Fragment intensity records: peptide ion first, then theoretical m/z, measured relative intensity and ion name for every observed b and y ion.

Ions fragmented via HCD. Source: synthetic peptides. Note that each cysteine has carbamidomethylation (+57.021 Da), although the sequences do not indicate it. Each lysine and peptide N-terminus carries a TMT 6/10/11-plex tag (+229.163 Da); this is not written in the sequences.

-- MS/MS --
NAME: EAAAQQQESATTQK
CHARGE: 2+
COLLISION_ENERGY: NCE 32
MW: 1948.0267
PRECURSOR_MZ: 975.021
# M/Z|Intensity|annotation
1590.828|40|y(13)
1573.766|20|b(13)
1519.791|40|y(12)
1448.754|60|y(11)
1377.717|60|y(10)
1344.659|40|b(11)
1249.659|80|y(9)
1243.612|40|b(10)
1172.574|20|b(9)
1121.600|80|y(8)
1085.542|60|b(8)
993.541|60|y(7)
956.500|60|b(7)
864.499|100|y(6)
828.441|80|b(6)
777.467|40|y(5)
706.430|60|y(4)
700.383|100|b(5)
605.382|60|y(3)
572.324|100|b(4)
504.334|60|y(2)
501.287|100|b(3)
430.250|80|b(2)
376.276|80|y(1)
359.213|80|b(1)

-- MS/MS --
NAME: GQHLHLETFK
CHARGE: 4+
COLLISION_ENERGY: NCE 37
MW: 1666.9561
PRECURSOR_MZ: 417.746
# M/Z|Intensity|annotation
802.452|3|b(5)
753.434|2|y(4)
665.393|61|b(4)
624.392|12|y(3)
552.309|50|b(3)
523.344|32|y(2)
522.793|12|b(7)^2
458.272|11|b(6)^2
415.250|17|b(2)
401.730|59|b(5)^2
376.276|100|y(1)
348.864|2|b(7)^3
333.200|9|b(4)^2
287.192|4|b(1)
276.658|17|b(3)^2
268.156|3|b(5)^3
262.176|2|y(2)^2

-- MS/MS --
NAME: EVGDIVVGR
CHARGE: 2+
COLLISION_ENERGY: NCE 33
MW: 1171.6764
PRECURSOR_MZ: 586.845
# M/Z|Intensity|annotation
998.572|11|b(8)
941.551|13|b(7)
842.482|38|b(6)
814.478|22|y(8)
743.414|33|b(5)
715.410|16|y(7)
658.388|2|y(6)
630.330|100|b(4)
543.361|89|y(5)
515.303|3|b(3)
458.281|13|b(2)
430.277|8|y(4)
359.213|29|b(1)
232.140|6|y(2)
175.119|27|y(1)

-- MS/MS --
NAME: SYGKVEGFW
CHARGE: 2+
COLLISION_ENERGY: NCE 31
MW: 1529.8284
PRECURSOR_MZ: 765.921
# M/Z|Intensity|annotation
1326.746|4|b(8)
1214.641|18|y(8)
1179.677|5|b(7)
1122.656|5|b(6)
1051.577|18|y(7)
994.556|6|y(6)
993.613|4|b(5)
894.545|7|b(4)
663.877|100|b(8)^2
590.342|59|b(7)^2
561.832|98|b(6)^2
537.287|4|b(3)
497.310|23|b(5)^2
480.266|10|b(2)
447.776|16|b(4)^2
352.166|5|y(2)
317.202|21|b(1)
205.097|7|y(1)

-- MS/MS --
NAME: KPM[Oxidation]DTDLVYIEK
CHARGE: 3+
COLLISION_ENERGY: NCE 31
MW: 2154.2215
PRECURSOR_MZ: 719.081
# M/Z|Intensity|annotation
1568.808|4|y(11)
1374.770|5|b(8)
1209.693|22|y(8)
1162.618|4|b(6)
1108.645|5|y(7)
993.618|23|y(6)
890.484|6|b(11)^2
880.534|25|y(5)
825.962|11|b(10)^2
784.908|4|y(11)^2
781.466|100|y(4)
769.420|25|b(9)^2
687.889|72|b(8)^2
638.355|59|b(7)^2
618.402|51|y(3)
587.428|22|b(1)
581.813|72|b(6)^2
505.318|64|y(2)
473.775|31|b(4)^2
416.262|2|b(3)^2
376.276|39|y(1)
294.218|13|b(1)^2

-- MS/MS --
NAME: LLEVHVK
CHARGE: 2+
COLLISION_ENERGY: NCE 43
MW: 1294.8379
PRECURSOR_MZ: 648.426
# M/Z|Intensity|annotation
953.598|8|y(6)
920.577|6|b(6)
840.514|8|y(5)
821.508|24|b(5)
711.471|15|y(4)
684.449|48|b(4)
612.403|46|y(3)
585.381|100|b(3)
475.344|57|y(2)
456.338|35|b(2)
411.258|2|b(5)^2
376.276|80|y(1)
343.254|75|b(1)